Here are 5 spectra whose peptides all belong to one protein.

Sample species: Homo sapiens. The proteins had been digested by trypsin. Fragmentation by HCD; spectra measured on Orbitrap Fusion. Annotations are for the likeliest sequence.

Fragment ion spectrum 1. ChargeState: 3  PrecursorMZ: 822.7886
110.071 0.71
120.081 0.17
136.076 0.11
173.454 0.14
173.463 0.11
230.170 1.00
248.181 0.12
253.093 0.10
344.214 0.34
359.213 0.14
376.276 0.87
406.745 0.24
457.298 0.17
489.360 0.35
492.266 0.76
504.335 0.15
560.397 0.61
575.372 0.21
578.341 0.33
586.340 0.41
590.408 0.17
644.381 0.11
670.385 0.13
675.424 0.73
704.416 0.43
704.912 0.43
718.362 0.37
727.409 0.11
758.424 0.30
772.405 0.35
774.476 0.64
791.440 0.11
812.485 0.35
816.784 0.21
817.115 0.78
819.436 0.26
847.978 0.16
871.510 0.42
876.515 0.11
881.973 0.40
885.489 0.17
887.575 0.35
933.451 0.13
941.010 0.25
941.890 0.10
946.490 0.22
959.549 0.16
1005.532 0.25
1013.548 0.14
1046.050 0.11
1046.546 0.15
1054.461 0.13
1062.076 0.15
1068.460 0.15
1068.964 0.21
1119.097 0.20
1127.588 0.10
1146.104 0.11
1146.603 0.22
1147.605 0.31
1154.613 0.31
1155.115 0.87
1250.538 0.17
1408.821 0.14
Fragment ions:
- y(1), 376.276
- y(2), 504.335
- y(3), 575.372
- y(4), 704.416
- y(5), 819.436
- y(7)++, 670.385
- y(8)++, 727.409
- y(9)++, 791.440
- y(10)++, 847.978
- y(12)++, 941.010
- y(13)++, 1005.532
- y(14)++, 1062.076
- b(1), 344.214
- b(2), 457.298
- b(3), 586.340
- b(5), 772.405
- b(6), 885.489
- b(7), 1013.548
- b(8), 1127.588
- b(11)++, 881.973
- b(12)++, 946.490
- b(14)++, 1046.050
- precursor-H2O+++, 816.784
- precursor-NH3+++, 817.115
- Imm-Y, 136.076
- whole tag, 230.170
- b(14)++ 13C, 1046.546
Best candidate: (tmt)-NLEGEIQNYK(tmt)DEAQK(tmt)
Assignment confidence: 99%

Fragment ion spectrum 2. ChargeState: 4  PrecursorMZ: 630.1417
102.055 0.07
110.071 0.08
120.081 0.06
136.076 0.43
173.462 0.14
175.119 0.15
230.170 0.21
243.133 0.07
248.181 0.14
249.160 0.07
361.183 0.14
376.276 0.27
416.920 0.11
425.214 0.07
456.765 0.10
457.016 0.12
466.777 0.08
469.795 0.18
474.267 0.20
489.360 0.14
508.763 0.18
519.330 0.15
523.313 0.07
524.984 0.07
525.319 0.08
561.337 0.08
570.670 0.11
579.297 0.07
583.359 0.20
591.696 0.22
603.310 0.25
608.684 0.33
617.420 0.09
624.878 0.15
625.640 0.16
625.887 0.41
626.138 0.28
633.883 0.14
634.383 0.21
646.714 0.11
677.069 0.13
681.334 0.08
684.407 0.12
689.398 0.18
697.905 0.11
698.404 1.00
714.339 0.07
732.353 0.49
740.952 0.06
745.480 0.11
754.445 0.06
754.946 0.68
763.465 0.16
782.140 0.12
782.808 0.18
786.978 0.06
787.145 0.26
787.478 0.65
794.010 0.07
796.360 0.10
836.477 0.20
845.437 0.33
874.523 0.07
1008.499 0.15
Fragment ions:
- y(1), 376.276
- y(2), 489.360
- y(3), 617.420
- y(4), 745.480
- y(5), 874.523
- b(4)++, 466.777
- b(9)+++, 591.696
- b(10)+++, 634.383
- b(11)+++, 677.069
- precursor-H2O++++, 625.640
- precursor-NH3++++, 625.887
- Imm-E, 102.055
- whole tag, 230.170
- precursor-NH3++++ 13C, 626.138
Best candidate: (tmt)-SK(tmt)EELQK(tmt)LEQQLK(tmt)
Assignment confidence: 99%

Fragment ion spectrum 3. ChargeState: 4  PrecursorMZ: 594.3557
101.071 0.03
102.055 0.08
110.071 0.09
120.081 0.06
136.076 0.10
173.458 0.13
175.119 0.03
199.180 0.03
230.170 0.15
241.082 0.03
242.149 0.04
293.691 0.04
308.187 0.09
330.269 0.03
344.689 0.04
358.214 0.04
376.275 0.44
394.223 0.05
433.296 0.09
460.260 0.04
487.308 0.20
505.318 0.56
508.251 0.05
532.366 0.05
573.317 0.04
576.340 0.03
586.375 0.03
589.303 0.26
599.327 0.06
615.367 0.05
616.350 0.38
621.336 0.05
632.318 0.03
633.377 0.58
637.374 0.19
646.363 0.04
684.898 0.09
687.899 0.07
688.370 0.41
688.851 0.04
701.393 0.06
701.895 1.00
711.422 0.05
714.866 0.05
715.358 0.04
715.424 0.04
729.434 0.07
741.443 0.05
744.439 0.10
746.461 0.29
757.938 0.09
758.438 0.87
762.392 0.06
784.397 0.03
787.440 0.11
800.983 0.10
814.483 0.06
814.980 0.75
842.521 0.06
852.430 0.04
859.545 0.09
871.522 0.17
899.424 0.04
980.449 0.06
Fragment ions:
- y(1), 376.275
- y(2), 505.318
- y(3), 633.377
- y(4), 746.461
- y(5), 859.545
- b(2), 460.260
- b(3), 589.303
- b(4), 688.370
- b(5), 787.440
- b(7)++, 637.374
- b(8)++, 701.895
- b(9)++, 758.438
- b(10)++, 814.980
- b(11)++, 871.522
- y(2)-H2O, 487.308
- y(3)-H2O, 615.367
- y(3)-NH3, 616.350
- y(3)-H2O++, 308.187
- y(4)-NH3, 729.434
- y(5)-NH3, 842.521
- int LQ, 242.149
- int VEK(tmt), 586.375
- Imm-Q, 101.071
- Imm-E, 102.055
- whole tag, 230.170
Best candidate: (tmt)-TEEVVEK(tmt)ELLLQEK(tmt)
Assignment confidence: 99%

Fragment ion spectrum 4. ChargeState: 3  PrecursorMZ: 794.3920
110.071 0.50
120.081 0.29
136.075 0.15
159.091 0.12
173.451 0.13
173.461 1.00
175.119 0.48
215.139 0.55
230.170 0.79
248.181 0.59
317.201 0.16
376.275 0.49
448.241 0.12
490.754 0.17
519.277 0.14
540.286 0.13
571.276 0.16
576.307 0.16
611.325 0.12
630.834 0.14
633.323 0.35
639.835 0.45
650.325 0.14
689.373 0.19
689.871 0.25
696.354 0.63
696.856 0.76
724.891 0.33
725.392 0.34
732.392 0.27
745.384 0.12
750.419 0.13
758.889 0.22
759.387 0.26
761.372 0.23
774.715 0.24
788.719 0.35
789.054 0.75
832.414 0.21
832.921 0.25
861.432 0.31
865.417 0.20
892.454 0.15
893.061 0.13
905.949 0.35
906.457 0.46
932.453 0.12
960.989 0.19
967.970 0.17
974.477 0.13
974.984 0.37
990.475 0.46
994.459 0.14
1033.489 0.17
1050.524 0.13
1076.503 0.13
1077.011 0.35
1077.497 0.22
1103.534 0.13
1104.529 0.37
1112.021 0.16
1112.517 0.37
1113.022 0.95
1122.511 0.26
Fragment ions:
- y(1), 175.119
- y(4), 571.276
- y(6), 865.417
- y(7), 994.459
- y(8), 1122.511
- y(10)++, 696.354
- b(1), 317.201
- b(2), 448.241
- b(3), 519.277
- b(4), 633.323
- b(5), 732.392
- b(6), 861.432
- b(7), 990.475
- b(11)++, 758.889
- b(12)++, 832.414
- b(13)++, 905.949
- b(14)++, 974.477
- precursor-NH3+++, 788.719
- Imm-H, 110.071
- Imm-F, 120.081
- whole tag, 230.170
- y(10)++ 13C, 696.856
- b(11)++ 13C, 759.387
- precursor-NH3+++ 13C, 789.054
- b(12)++ 13C, 832.921
- b(13)++ 13C, 906.457
Best candidate: (tmt)-SMANVEELRQEFFHMQR
Assignment confidence: 99%

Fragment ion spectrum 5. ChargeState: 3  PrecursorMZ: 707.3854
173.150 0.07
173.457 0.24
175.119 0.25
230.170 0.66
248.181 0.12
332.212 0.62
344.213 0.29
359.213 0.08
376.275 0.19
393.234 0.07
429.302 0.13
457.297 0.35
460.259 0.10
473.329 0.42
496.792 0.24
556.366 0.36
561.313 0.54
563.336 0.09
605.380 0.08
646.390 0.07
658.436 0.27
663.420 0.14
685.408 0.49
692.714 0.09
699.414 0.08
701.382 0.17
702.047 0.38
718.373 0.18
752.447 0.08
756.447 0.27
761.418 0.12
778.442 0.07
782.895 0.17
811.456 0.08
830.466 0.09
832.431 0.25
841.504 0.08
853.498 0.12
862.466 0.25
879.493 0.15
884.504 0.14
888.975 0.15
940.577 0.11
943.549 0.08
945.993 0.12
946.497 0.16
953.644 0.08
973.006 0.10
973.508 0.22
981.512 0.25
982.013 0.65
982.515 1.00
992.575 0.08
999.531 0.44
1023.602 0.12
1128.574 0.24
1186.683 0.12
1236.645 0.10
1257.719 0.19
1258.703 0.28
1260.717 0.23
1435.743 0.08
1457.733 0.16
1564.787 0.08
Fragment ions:
- y(1), 175.119
- y(3), 663.420
- y(3)++, 332.212
- y(4), 778.442
- y(5), 879.493
- y(6), 992.575
- y(6)++, 496.792
- y(7)++, 561.313
- y(8), 1236.645
- y(10), 1435.743
- y(10)++, 718.373
- y(11), 1564.787
- y(11)++, 782.895
- y(12)++, 832.431
- y(13)++, 888.975
- b(1), 344.213
- b(2), 457.297
- b(3), 556.366
- b(4), 685.408
- b(5), 756.447
- b(6), 884.504
- b(7), 999.531
- b(8), 1128.574
- b(11), 1457.733
- y(3)-NH3, 646.390
- y(4)-NH3, 761.418
- y(5)-NH3, 862.466
- b(7)-H2O, 981.512
- a(2), 429.302
- precursor-H2O+++, 701.382
- whole tag, 230.170
Best candidate: (tmt)-NLVEAQDEITDMK(tmt)R
Assignment confidence: 99%

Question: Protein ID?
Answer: Cilia- and flagella-associated protein 58 (CFAP58, Q5T655).

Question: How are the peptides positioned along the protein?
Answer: SKEELQKLEQQLK (249-261), NLEGEIQNYKDEAQK (416-430), NLVEAQDEITDMKR (504-517), SMANVEELRQEFFHMQR (672-688), TEEVVEKELLLQEK (741-754).

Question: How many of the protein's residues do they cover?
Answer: Sequence coverage: 73/872 residues, 8%.